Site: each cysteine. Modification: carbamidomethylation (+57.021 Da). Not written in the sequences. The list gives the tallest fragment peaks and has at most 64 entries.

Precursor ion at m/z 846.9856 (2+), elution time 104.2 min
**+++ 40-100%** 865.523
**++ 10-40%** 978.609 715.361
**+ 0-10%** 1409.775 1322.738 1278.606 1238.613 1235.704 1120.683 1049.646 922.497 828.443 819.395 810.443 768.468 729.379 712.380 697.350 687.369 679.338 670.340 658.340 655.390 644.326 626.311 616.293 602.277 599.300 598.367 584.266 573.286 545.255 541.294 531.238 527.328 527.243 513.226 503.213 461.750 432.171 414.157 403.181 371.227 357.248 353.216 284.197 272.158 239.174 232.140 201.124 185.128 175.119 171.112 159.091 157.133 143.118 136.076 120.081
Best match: VAISSDAAIPLGAPVVGR
Assignment confidence: near certain
Mods: none
Calculated monoisotopic mass: 1691.9570 Da
Precursor mass error: -0.2 ppm
Explained intensity: 78%
Backbone bonds with an ion: 14 of 17
Precursor neutral mass: 1691.957 Da
Peak identities: 143.118 a(2); 157.133 internal-AI-CO; 171.112 b(2); 175.119 y(1); 185.128 internal-AI; 201.124 internal-IS; 232.140 y(2); 272.158 internal-AIS; 284.197 b(3); 353.216 b(4)-H2O; 371.227 b(4); 403.181 internal-ISSD; 527.328 y(5); 573.286 b(6); 598.367 y(6); 626.311 b(7)-H2O; 644.326 b(7); 655.390 y(7); 687.369 a(8); 697.350 b(8)-H2O; 715.361 b(8); 768.468 y(8); 828.443 b(9); 865.523 y(9); 978.609 y(10); 1049.646 y(11); 1120.683 y(12); 1235.704 y(13); 1322.738 y(14); 1409.775 y(15)

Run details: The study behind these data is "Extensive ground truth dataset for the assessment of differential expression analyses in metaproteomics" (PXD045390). enzyme=trypsin. Peptides were fragmented with HCD and the spectra were recorded on Orbitrap Exploris 480.